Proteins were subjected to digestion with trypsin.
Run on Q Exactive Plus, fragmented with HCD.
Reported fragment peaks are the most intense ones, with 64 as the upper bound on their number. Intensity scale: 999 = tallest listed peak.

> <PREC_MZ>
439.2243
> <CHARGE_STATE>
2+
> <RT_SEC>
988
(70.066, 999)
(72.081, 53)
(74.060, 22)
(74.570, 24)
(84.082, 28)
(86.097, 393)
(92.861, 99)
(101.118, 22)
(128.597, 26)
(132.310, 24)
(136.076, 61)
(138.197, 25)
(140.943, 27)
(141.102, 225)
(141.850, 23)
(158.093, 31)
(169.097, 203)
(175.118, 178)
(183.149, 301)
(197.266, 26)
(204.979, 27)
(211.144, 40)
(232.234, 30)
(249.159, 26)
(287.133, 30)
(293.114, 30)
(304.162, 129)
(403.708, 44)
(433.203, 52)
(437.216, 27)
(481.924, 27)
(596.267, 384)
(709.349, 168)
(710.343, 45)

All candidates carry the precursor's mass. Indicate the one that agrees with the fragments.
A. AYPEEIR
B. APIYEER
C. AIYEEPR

B, peptide APIYEER.

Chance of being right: 99%
Annotation: y1 +R at 175.118 | y2 +E at 304.162 | y3 +E at 433.203 | y4 +Y at 596.267 | y5 +I at 709.349 | y6 2+ +P at 403.708 | b2 +AP at 169.097 | y1-NH3 at 158.093 | y2-NH3 at 287.133 | a2 at 141.102 | internal PI-CO at 183.149 | internal PI at 211.144 | internal YE at 293.114 | immonium P at 70.066 | immonium L/I at 86.097 | immonium Y at 136.076